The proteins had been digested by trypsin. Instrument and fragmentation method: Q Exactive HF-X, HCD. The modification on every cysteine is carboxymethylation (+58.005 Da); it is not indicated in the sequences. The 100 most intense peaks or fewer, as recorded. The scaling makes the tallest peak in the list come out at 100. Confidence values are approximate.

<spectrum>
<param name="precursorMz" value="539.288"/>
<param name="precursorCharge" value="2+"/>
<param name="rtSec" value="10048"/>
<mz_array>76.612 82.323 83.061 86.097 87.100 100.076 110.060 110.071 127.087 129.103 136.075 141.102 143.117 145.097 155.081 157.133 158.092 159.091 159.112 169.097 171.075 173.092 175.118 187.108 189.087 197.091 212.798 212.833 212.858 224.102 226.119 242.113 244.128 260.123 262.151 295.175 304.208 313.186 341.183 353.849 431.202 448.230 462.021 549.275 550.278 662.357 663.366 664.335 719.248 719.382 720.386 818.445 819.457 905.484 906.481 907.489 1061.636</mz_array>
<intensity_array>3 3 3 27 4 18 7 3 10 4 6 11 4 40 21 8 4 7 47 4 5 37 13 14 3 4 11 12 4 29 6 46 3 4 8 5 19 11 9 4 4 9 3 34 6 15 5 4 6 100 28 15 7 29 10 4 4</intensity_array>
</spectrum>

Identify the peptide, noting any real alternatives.
1. ATSVGLTWSR [99%]

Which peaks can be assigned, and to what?
86.097	immonium L/I
87.100	immonium L/I M+1
145.097	a2
155.081	b2-18
158.092	y1-17
159.091	immonium W
159.112	internal SV-28
169.097	internal SV-18
171.075	internal TS-18
173.092	b2
175.118	y1
187.108	internal SV
189.087	internal TS
226.119	internal SVG-18
242.113	b3-18
244.128	internal SVG
260.123	b3
262.151	y2
341.183	b4-18
431.202	y3-17
448.230	y3
549.275	y4
550.278	y4 M+1
662.357	y5
663.366	y5 M+1
719.382	y6
720.386	y6 M+1
818.445	y7
905.484	y8
906.481	y8 M+1
907.489	y8 M+2

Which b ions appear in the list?
b2 and b3.

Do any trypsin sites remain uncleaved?
Missed cleavages: none.